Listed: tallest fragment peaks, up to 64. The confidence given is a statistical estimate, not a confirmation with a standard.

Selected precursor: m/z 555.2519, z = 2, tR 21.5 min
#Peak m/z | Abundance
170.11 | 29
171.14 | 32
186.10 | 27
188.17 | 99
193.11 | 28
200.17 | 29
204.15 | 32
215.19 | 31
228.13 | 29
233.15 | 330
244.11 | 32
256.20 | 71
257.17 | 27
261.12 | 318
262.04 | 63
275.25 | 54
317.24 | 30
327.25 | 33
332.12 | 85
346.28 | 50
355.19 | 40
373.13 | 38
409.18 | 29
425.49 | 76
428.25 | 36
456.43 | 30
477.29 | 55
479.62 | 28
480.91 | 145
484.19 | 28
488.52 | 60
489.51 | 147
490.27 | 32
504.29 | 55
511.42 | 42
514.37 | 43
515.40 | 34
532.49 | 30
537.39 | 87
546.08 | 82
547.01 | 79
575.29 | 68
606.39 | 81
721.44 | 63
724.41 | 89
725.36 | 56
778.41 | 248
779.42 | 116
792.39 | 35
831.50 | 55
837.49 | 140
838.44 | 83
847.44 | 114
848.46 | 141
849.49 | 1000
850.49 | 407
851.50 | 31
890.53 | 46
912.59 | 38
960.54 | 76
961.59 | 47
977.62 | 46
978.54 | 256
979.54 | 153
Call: MEAGDEMAKK (confidence 99%)
PTMs: none
Chemical formula: C44H76N12O17S2
Theoretical neutral mass: 1108.4893 Da
Mass error: -0.0 ppm
Intensity explained: 61%
Cleavages seen: 8 of 9
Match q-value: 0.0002
Order not shown by the fragments: none
Ions assigned:
849.49 → y8
850.49 → y8 iso1
233.15 → a2
261.12 → b2
978.54 → y9
778.41 → y7
979.54 → y9 iso1
480.91 → y9-18^2
779.42 → y7 iso1
332.12 → b3
546.08 → precursor-18^2
606.39 → y5
960.54 → y9-18
721.44 → y6
504.29 → b5
477.29 → y4
831.50 → y8-18
275.25 → y2
346.28 → y3
961.59 → y9-18 iso1

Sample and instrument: Sample conditions: organism: enrichment culture (Acetobacterium wieringae and Comamonas sp.); material: cells; medium: H2/bicarbonate minimal medium; treatment: no isoprene; time: 10 days. The sample was digested using trypsin. Fragmentation: HCD; instrument: Orbitrap Fusion Lumos. Fragments were measured at unit resolution, so match them within 0.5 m/z.